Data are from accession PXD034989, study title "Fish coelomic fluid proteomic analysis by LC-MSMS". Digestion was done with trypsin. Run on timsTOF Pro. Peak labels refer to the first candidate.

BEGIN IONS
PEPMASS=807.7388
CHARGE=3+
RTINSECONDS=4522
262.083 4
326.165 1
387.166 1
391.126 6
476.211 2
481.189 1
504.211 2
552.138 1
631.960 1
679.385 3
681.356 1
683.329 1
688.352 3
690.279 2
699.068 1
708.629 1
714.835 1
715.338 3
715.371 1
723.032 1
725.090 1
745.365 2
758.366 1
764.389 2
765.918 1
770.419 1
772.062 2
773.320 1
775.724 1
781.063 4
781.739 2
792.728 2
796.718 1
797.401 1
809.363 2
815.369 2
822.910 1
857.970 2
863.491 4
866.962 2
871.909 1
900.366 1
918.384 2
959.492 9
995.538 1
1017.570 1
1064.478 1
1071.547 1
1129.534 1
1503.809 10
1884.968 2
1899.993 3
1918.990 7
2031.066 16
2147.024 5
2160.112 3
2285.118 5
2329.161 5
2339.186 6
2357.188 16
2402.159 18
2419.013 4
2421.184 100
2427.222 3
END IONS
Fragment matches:
262.08,b(2)
391.13,b(3)
504.21,b(4)
679.39,y(6)
688.35,y(12) 2+
690.28,b(6)
815.37,b(14) 2+
863.49,y(8)
871.91,b(15) 2+
900.37,b(8)-H2O
918.38,b(8)
959.49,y(17) 2+
1071.55,y(19)-H2O 2+
1129.53,b(20)-NH3 2+
1503.81,y(13)
1899.99,y(17)-H2O
2031.07,y(18)
2147.02,b(19)
2160.11,y(19)
2421.18,p
Suggested sequence: M[+15.9949]NELGEEVKPHFMAIFSAVQK [very strong]
Mods: oxidation on M1
Formula: C108H169N27O32S2
Calculated monoisotopic mass: 2420.1868 Da
Precursor mass error: +3.2 ppm
Share of listed intensity explained: 60%
Cleavages seen: 10 of 20
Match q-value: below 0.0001
Precursor neutral mass: 2420.195 Da
Stretches of unproven order: M1-N2, G5-E6, E7-V8, P10-M13, F16-V19, Q20-K21